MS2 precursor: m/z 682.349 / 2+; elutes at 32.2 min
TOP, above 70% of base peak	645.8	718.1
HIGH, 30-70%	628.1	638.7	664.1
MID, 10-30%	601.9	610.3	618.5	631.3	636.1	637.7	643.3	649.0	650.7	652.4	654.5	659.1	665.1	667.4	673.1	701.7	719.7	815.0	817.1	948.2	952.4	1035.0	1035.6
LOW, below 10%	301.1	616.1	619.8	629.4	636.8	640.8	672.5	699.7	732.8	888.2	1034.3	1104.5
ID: SAAVSMVPSSTGAAK (confidence 90%)
PTMs: none
Share of listed intensity explained: 39%
Backbone bonds with an ion: 4 of 14
Protein's organism: Desulfovibrio falkowii
Neutral mass: 1362.683 Da
Ion assignments:
301.1,a4
628.1,b7-H2O
638.7,y14^2
645.8,b7
673.1,prec-H2O^2
718.1,y8
817.1,y9
948.2,y10

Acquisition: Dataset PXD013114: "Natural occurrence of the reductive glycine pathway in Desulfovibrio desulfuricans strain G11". This sample is of Desulfovibrio falkowii origin. Cell pellets sonicated; 10 µg protein on C18 Empore stage-tip, DTT reduction, alkylation, on-tip trypsin digestion; nanoLC (Magic C18AQ) with LTQ-Orbitrap XL, label-free. The sample: strain: G11 (DSM 7057); material: cells; medium: heterotrophic (acetate/H2/CO2/sulphate); time: late exponential phase. The peptides come from proteins digested with trypsin. MS/MS fragmentation: CID. The fragment scans are low resolution (about ±0.5 m/z).